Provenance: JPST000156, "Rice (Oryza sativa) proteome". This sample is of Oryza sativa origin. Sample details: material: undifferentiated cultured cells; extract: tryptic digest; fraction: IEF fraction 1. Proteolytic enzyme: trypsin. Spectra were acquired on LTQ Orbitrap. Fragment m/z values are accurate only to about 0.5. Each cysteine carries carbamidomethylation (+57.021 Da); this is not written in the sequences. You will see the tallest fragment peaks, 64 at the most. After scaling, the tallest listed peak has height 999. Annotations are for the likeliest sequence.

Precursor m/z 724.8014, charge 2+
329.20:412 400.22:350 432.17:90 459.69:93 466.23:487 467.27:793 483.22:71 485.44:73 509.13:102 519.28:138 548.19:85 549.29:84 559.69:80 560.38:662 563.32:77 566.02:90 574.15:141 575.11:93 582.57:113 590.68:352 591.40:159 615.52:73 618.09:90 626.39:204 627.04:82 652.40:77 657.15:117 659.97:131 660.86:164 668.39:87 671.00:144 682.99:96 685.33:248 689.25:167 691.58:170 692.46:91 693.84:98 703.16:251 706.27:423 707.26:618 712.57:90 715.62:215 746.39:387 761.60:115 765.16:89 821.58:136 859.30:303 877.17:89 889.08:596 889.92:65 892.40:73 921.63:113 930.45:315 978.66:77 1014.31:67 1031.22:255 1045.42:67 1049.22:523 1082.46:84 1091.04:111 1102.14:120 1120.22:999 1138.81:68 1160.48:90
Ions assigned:
329.20  y3
400.22  y4
560.38  y5
746.39  y6
859.30  y7
930.45  y8
466.23  y8++
1045.42  y9
1160.48  y10
660.86  y11++
519.28  b5
703.16  b7
1049.22  b9
1120.22  b10
685.33  b7-H2O
1031.22  b9-H2O
715.62  precursor-H2O++
Potential peptides:
- GACDDALWCAPGR | very strong, 99%
PTMs: only the fixed ones | Elemental formula: C59H89N19O20S2 | Theoretical neutral mass: 1447.5973 Da | Error: -6.2 ppm | Backbone bonds with an ion: 9 of 12 | Protein match: Leucine aminopeptidase (LKHA4, Q84TA3) | Location: 182-194